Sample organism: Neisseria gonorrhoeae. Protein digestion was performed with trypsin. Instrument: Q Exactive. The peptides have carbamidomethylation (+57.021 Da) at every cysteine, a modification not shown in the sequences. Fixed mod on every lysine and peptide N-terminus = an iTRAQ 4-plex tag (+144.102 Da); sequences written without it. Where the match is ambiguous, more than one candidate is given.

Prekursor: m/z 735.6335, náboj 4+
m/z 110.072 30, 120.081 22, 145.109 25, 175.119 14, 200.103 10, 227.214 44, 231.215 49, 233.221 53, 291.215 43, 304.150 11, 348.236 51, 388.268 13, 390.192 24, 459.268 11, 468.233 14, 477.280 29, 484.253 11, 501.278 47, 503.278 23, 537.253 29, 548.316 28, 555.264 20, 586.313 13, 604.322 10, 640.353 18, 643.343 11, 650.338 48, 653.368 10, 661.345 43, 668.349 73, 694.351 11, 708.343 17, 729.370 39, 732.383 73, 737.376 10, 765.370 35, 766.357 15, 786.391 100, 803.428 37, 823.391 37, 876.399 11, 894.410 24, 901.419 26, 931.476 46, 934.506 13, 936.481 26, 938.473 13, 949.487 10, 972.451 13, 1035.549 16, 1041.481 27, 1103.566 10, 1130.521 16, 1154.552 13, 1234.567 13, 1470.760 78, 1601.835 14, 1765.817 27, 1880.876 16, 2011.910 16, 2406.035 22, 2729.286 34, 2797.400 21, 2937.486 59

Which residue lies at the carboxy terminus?
K = lysine.

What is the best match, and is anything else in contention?
HGESLPPSPGIGSLQLALFEGCAEGK
P(correct): 99%

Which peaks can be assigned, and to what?
110.072 Imm-H
120.081 Imm-F
145.109 tag ion
291.215 y1+
348.236 y2+
459.268 y3-H2O+
468.233 b3+
477.280 y3+
537.253 b4-H2O+
548.316 y4+
555.264 b4+
640.353 a5+
650.338 b5-H2O+
668.349 b5+
708.343 y5+
765.370 y6+
876.399 y7-H2O+
894.410 y7+
931.476 b8-H2O+
949.487 b8+
1041.481 y8+
1103.566 b10+
1154.552 y9+
1601.835 b15+

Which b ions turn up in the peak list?
b3, b4, b5, b8, b10 and b15.

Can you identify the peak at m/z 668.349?
The peak at m/z 668.349 belongs to b5+, i.e. the first 5 residues (HGESL), charge 1+.

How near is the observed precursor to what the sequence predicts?
Error -1.8 ppm vs. calculated m/z 735.6348.